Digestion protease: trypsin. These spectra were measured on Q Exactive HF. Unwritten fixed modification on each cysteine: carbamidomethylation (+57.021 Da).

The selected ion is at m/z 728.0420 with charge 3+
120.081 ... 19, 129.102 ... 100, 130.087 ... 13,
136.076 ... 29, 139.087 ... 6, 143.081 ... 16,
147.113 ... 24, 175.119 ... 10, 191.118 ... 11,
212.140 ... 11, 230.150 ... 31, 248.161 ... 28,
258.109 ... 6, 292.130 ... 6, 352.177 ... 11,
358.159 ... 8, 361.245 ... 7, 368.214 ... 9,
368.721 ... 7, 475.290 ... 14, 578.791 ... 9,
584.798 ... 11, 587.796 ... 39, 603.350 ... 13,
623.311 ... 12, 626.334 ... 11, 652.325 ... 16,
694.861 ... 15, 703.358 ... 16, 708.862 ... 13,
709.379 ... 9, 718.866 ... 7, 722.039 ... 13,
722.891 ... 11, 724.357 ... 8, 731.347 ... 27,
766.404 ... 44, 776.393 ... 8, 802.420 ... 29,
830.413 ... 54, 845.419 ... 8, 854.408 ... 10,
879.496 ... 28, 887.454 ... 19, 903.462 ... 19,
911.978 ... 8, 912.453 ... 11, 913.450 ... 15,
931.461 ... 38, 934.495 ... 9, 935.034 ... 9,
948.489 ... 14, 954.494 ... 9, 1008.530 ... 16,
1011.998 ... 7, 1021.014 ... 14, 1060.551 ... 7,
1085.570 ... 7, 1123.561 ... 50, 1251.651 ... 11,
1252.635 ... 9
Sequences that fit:
1) AAGDRPYVTKDELYQNLTK	0.99
Modifications: none
Calculated mass: 2181.1066 Da
Precursor mass error: -1.1 ppm
Matched intensity: 70%
Order not fixed by the main ion series: G3-D4, R5-Y7
Peak annotations:
y1-18 129.102
b8 830.413
y9 1123.561
y6 766.404
b11(2+) 587.796
b9 931.461
y2-18 230.150
imm. Y 136.076
a8 802.420
y7 879.496
y2 248.161
b7 731.347
y1 147.113
b12(2+) 652.325
y8 1008.530
b2 143.081
b9-18 913.450
y4 475.290
y5 603.350
y1-17 130.087
p-18(3+) 722.039
b13(2+) 708.862
y10(2+) 626.334
y10 1251.651
b15(2+) 854.408
y15(2+) 934.495
b11-18(2+) 578.791
internal DEL 358.159
b15-18(2+) 845.419
y3 361.245
y17-17(2+) 1011.998
internal YQ 292.130